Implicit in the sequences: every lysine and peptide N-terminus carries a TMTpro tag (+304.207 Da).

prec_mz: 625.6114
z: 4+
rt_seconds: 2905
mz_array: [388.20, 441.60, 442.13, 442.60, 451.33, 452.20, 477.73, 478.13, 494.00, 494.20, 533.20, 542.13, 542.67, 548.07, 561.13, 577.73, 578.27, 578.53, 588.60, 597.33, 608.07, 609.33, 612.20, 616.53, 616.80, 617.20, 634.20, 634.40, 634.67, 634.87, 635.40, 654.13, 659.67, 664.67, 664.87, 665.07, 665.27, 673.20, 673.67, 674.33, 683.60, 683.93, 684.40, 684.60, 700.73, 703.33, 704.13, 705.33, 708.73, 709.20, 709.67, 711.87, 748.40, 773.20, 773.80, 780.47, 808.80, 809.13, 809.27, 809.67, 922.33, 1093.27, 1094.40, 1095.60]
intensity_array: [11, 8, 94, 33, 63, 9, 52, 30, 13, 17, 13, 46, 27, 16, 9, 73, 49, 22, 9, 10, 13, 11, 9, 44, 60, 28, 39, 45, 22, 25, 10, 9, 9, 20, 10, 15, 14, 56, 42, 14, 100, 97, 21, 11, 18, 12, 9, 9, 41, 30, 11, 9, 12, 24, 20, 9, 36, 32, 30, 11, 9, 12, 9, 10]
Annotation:
451.33,y1 +K
442.60,y2(2+) +K
634.40,y6(2+)
616.80,b9(2+)
673.20,b10(2+) +L
708.73,b11(2+) +A
808.80,b13(2+) +EA
452.20,y1+i
Best hit: DDPSQSANLLAEAKK, probability 0.99
Mods: only the fixed ones | Elemental formula: C90[13C]21H186N22[15N]6O35 | Calculated monoisotopic mass: 2498.4162 Da | Mass error: +0.1 ppm | Matched intensity: 20% | Backbone bonds with an ion: 5 of 14 | Organism: Staphylococcus aureus | Observed mass: 2498.416 Da | Residues the ladder does not order: D1-L9, E12-A13

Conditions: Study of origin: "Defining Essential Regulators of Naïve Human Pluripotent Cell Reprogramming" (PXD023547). Material from Homo sapiens was analysed. Dual cross-linking (DSG, formaldehyde), feeder depletion, nuclear chromatin sonication, anti-PCGF3+5 immunoprecipitation, on-bead trypsin digestion, TMT 16-plex labelling (qPLEX-RIME), Orbitrap Fusion Lumos LC-MS/MS; processed in Proteome Discoverer. Recorded for this sample: material: pluripotent stem cell chromatin; extract: anti-PCGF3+5 chromatin immunoprecipitation (RIME). Proteins were proteolysed with trypsin. Data were collected with CID fragmentation on Orbitrap Fusion Lumos. Expect fragment mass errors of up to 0.5 m/z.